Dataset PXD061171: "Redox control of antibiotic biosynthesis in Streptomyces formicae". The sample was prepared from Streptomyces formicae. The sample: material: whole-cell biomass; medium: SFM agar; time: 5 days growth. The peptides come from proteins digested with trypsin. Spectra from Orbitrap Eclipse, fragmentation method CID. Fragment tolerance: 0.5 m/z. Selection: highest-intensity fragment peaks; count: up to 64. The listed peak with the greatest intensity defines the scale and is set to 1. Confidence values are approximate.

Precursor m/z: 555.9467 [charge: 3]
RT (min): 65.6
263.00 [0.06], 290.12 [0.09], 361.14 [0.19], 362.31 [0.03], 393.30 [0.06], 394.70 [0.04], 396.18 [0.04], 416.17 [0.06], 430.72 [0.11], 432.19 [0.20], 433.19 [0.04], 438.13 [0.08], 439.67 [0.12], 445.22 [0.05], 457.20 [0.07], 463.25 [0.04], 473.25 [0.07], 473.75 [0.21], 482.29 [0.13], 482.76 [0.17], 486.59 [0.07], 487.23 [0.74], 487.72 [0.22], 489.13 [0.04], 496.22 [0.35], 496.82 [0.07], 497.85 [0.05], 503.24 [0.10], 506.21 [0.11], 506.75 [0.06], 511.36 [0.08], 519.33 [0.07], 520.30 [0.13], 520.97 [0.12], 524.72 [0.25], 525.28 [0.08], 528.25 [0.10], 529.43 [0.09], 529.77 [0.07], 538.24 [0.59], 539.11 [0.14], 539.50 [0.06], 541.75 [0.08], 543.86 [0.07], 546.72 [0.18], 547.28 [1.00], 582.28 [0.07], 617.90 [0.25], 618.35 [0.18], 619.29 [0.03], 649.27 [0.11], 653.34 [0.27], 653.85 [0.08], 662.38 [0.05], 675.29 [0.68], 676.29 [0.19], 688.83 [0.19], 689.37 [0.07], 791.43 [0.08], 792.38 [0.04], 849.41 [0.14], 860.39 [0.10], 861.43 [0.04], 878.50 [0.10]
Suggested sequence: (tmtpro)-DELESLGDAAADR (0.99)
Modifications: a TMTpro tag on the N-terminus
Formula: C62[13C]7H113N17[15N]2O28
Error: +0.3 ppm
Matched intensity: 46%
From protein: DNA double-strand break repair Rad50 ATPase (KY5_6483, A0A291QIF9)
Taxon: Streptomyces formicae
Observed mass: 1664.818 Da
Residues whose order the peaks leave open: D1-L3, D12-R13
Fragment assignments: 290.12 [y2], 361.14 [y3], 362.31 [y3 isotope], 394.70 [y8 2+], 432.19 [y4], 433.19 [y4 isotope], 438.13 [y9 2+], 487.23 [b6-H2O 2+], 496.22 [b6 2+], 503.24 [y5], 524.72 [b7 2+], 582.28 [b8 2+], 617.90 [b9 2+], 618.35 [y6], 619.29 [y6 isotope], 653.34 [b10 2+], 662.38 [b3], 675.29 [y7], 676.29 [y7 isotope], 688.83 [b11 2+], 791.43 [b4], 792.38 [b4 isotope], 860.39 [b5-H2O], 861.43 [b5-H2O isotope], 878.50 [b5]